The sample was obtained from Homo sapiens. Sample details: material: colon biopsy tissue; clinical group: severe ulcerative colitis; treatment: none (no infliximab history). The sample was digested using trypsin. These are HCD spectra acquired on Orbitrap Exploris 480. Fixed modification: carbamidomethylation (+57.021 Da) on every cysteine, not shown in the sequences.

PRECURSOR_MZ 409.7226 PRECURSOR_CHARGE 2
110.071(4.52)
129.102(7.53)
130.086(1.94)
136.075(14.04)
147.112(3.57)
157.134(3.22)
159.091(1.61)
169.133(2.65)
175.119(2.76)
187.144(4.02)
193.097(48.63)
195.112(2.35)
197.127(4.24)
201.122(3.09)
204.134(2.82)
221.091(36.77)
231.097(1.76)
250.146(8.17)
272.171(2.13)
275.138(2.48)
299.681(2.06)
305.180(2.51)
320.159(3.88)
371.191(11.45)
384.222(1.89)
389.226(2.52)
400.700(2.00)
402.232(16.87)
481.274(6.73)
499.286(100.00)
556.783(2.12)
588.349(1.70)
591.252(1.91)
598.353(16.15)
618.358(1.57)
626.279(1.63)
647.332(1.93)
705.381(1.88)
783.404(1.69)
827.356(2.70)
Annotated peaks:
mz,ion
129.102,y1-H2O
130.086,y1-NH3
136.075,imm Y
147.112,y1
169.133,int. VP-CO
193.097,a2
195.112,int. PP
197.127,int. VP
204.134,y2
221.091,b2
250.146,y5(2+)
299.681,y6(2+)
305.180,y3
320.159,b3
384.222,y4-H2O
402.232,y4
481.274,y5-H2O
499.286,y5
598.353,y6
Rank 1: GYVPPTGK
Probability correct: 99%
Not ruled out: nothing close
Modifications: none | Molecular formula: C38H59N9O11 | Matched intensity: 83% | Bond coverage: 6 of 7 | Measured neutral mass: 817.431 Da | Residues the ladder does not order: G1-Y2